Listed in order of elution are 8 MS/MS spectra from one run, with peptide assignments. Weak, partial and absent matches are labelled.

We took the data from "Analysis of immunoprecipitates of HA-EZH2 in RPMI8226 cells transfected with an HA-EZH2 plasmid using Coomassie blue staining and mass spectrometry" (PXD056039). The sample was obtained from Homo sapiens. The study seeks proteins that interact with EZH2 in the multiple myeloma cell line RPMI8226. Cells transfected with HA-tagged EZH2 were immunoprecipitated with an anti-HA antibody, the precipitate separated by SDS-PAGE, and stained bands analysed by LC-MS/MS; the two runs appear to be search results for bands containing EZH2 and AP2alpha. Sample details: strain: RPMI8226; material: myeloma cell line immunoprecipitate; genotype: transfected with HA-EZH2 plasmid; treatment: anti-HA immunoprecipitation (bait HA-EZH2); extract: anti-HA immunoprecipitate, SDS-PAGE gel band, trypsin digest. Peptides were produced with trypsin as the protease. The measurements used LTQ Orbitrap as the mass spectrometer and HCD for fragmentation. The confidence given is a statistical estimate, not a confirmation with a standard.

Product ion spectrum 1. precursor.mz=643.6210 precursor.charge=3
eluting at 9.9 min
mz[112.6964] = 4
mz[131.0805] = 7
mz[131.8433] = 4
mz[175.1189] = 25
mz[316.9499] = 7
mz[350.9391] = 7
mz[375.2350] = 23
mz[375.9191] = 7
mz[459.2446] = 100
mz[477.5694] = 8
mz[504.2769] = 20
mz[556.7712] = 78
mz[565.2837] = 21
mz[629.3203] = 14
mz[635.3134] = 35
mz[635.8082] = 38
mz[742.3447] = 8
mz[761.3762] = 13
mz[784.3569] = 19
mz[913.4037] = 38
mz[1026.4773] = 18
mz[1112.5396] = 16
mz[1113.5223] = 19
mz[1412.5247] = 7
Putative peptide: unassigned

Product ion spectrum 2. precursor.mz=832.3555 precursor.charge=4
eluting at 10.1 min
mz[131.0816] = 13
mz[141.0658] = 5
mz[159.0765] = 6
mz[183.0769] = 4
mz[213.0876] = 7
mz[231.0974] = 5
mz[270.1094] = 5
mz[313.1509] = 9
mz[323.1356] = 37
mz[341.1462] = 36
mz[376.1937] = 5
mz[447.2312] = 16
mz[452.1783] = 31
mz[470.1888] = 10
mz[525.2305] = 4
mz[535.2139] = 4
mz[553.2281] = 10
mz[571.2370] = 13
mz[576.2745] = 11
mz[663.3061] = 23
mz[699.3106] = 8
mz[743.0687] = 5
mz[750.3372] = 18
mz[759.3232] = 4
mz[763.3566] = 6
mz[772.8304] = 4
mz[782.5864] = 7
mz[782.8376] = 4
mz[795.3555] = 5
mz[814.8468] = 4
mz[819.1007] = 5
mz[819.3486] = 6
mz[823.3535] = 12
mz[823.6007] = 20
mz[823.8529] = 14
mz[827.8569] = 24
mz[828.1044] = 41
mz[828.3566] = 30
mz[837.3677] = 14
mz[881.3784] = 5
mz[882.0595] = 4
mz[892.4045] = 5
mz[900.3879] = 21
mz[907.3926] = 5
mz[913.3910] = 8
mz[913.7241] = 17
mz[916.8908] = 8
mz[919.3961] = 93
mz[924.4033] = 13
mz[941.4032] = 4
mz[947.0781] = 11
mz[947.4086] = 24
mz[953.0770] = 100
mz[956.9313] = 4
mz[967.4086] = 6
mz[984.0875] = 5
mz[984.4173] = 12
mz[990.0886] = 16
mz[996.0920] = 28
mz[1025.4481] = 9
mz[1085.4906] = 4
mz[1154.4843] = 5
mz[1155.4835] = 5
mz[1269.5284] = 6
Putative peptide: not identified

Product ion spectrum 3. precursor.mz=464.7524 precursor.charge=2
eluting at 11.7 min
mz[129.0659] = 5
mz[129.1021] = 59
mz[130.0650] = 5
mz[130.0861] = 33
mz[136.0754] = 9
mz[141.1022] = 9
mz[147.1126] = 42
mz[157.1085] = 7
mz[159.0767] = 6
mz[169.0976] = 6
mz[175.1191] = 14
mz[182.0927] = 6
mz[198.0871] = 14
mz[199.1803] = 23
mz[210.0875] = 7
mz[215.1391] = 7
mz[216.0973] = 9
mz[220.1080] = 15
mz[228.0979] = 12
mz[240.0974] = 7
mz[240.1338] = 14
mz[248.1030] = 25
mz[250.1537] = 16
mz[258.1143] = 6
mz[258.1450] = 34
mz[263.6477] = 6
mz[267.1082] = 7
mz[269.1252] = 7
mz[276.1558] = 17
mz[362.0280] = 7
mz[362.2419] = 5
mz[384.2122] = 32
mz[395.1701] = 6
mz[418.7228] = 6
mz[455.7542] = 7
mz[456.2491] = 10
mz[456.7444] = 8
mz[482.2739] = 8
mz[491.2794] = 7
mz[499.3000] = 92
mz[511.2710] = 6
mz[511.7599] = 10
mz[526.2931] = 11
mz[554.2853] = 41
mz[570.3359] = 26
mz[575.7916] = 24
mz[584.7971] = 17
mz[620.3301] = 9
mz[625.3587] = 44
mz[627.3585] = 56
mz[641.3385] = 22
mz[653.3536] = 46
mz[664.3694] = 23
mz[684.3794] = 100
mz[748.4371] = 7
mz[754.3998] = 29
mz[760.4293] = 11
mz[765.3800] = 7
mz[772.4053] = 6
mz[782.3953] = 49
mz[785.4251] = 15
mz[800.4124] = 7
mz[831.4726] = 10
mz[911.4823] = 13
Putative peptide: RPGGWVEK (medium)
Labelled peaks: 147.1126 (y1); 276.1558 (y2); 772.4053 (y7); 554.2853 (b5); 653.3536 (b6); 782.3953 (b7); 129.1021 (y1-H2O); 130.0861 (y1-NH3); 258.1450 (y2-H2O); 526.2931 (a5); 625.3587 (a6); 754.3998 (a7); 455.7542 (precursor-H2O++)

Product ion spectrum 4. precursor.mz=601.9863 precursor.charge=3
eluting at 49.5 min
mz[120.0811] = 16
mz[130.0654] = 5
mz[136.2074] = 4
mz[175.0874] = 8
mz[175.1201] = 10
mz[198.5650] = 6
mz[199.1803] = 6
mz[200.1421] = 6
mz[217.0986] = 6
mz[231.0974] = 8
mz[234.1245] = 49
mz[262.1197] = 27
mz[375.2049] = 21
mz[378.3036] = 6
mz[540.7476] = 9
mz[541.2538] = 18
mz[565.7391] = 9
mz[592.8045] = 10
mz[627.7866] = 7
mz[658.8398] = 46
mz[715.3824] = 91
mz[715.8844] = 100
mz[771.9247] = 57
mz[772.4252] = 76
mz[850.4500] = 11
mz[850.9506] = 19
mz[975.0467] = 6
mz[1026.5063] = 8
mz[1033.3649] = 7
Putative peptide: NFILDQTNVSAAAQRR (fairly high)
Modified residues: none
Mass error: -0.9 ppm
Labelled peaks: 175.1201 (y1); 658.8398 (y12++); 715.3824 (y13++); 771.9247 (y14++); 262.1197 (b2); 375.2049 (b3); 234.1245 (a2); 120.0811 (imm(F)); 715.8844 (y13++ iso1); 772.4252 (y14++ iso1)

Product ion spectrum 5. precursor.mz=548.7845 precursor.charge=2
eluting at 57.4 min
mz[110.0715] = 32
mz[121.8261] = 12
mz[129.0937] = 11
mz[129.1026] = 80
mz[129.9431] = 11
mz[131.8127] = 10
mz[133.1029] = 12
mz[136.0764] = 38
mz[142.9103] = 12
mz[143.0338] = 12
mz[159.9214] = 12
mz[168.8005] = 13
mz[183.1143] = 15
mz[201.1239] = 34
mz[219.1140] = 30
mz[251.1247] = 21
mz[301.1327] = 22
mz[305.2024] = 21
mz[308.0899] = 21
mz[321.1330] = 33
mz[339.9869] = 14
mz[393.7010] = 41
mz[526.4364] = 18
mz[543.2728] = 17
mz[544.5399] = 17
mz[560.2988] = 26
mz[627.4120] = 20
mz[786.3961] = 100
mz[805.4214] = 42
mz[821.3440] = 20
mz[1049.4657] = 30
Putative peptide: unassigned

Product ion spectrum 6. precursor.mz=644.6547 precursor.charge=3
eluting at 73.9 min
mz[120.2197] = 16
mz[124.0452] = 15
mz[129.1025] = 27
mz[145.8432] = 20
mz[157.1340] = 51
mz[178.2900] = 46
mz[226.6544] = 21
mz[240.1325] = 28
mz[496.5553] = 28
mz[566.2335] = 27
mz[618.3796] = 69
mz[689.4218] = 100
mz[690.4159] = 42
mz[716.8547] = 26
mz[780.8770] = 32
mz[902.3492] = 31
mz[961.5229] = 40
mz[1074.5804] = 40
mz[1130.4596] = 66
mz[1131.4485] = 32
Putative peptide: EKPDSDDDLDIASLVTAK (low)
Labelled peaks: 618.3796 (y6); 689.4218 (y7); 902.3492 (b8); 1130.4596 (b10); 129.1025 (y1-H2O); 780.8770 (y15-NH3++); 240.1325 (b2-H2O)

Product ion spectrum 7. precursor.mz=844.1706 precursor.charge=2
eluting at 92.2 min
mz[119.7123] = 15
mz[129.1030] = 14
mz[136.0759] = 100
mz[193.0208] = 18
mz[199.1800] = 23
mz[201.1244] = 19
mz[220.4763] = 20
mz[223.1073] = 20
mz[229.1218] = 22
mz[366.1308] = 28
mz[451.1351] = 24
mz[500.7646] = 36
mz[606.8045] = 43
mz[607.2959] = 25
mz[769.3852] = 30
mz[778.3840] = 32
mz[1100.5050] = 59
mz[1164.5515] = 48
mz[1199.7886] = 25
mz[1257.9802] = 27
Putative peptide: no peptide assigned

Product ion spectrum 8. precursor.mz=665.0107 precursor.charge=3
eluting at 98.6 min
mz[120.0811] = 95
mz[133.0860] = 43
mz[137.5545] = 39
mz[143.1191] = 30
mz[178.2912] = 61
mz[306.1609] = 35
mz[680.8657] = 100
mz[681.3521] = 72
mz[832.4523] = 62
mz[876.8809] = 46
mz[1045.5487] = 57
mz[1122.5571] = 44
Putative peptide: GIFWEPFANVTVEEAKR (low)
Labelled peaks: 832.4523 (y7); 1045.5487 (y9); 680.8657 (y12++); 143.1191 (a2); 120.0811 (imm(F))